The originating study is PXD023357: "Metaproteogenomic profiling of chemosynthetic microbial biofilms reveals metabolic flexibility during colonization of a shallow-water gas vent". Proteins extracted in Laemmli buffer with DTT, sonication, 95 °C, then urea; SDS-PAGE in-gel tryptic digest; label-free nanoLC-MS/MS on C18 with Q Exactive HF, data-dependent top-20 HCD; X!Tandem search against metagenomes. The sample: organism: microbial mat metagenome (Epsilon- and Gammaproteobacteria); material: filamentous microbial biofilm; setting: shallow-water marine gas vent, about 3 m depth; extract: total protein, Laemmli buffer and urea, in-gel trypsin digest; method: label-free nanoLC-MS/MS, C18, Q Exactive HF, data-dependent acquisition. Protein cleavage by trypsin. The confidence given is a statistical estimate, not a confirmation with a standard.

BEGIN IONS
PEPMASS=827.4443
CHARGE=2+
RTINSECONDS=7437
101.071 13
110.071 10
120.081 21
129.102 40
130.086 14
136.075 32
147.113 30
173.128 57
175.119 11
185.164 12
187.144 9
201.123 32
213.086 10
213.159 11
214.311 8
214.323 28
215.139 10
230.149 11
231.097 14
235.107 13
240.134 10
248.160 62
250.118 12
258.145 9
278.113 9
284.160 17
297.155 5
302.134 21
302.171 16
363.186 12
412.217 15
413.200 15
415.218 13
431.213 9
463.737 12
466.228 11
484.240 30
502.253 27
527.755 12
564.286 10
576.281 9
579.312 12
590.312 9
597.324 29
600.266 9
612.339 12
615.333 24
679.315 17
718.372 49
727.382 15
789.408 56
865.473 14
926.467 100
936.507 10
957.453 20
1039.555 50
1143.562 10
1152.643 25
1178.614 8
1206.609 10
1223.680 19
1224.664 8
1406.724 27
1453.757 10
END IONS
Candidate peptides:
* SLTEALIHAGANLDTK (confidence 99%)
Mods: none
Precursor error: +0.4 ppm
Backbone bonds with an ion: 13 of 15
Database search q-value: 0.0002
Neutral mass: 1652.874 Da
Annotated peaks:
- immonium H, 110.071
- y1-18, 129.102
- y1-17, 130.086
- y1, 147.113
- a2, 173.128
- int(LT-28), 187.144
- b2, 201.123
- int(TE-18), 213.086
- int(LT), 215.139
- y2-18, 230.149
- int(TE), 231.097
- y2, 248.160
- b3-18, 284.160
- int(TEA), 302.134
- b3, 302.171
- y3, 363.186
- b4-18, 413.200
- int(LTEA), 415.218
- b4, 431.213
- y9^2+, 463.737
- b5-18, 484.240
- b5, 502.253
- y5, 590.312
- b6-18, 597.324
- y12^2+, 612.339
- b6, 615.333
- y7, 718.372
- y14^2+, 727.382
- y8, 789.408
- b8, 865.473
- y9, 926.467
- b9, 936.507
- y10, 1039.555
- y11, 1152.643
- b12, 1178.614
- y12, 1223.680
- b14, 1406.724
- y14, 1453.757